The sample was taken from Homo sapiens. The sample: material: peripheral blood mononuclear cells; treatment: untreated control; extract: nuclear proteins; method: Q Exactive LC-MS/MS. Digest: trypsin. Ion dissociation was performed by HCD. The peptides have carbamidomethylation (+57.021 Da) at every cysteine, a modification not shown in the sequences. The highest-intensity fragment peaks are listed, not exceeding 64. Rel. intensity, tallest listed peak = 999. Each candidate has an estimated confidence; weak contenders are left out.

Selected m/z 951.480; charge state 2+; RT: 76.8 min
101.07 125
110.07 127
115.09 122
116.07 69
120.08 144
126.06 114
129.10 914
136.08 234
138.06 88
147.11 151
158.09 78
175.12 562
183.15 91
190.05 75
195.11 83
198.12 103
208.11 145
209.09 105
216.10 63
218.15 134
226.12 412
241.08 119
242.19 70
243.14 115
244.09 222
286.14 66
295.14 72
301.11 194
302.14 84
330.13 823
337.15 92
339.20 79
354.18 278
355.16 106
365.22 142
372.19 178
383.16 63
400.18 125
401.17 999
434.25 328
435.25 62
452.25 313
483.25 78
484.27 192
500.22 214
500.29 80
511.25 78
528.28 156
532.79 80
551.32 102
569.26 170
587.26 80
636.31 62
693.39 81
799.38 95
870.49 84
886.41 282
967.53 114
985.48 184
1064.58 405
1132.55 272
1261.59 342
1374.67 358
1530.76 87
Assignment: KNEGVIEFVSYSDMKR
Probability: 0.99
Close rivals: nothing close
PTMs: none
Calculated monoisotopic mass: 1900.9353 Da
Explained intensity: 39%
Bonds covered: 11 of 15
Source protein: Serine/arginine-rich splicing factor 4 (SRSF4, Q08170)
Location: 140-155
Protein's organism: Homo sapiens
Order not fixed by the main ion series: K1-N2, G4-V5, S12-D13, M14-K15
Assigned peaks: 175.12 [y1] | 226.12 [b2-NH3] | 1374.67 [y11] | 1261.59 [y10] | 434.25 [y3] | 886.41 [y7] | 354.18 [b3-H2O] | 1132.55 [y9] | 136.08 [immonium Y] | 301.11 [internal-NEG] | 985.48 [y8] | 372.19 [b3] | 528.28 [b5] | 120.08 [immonium F] | 400.18 [internal-NEGV] | 243.14 [b2] | 355.16 [b3-NH3] | 799.38 [y6] | 1530.76 [y13] | 158.09 [y1-NH3] | 511.25 [b5-NH3] | 286.14 [internal-EGV] | 636.31 [y5]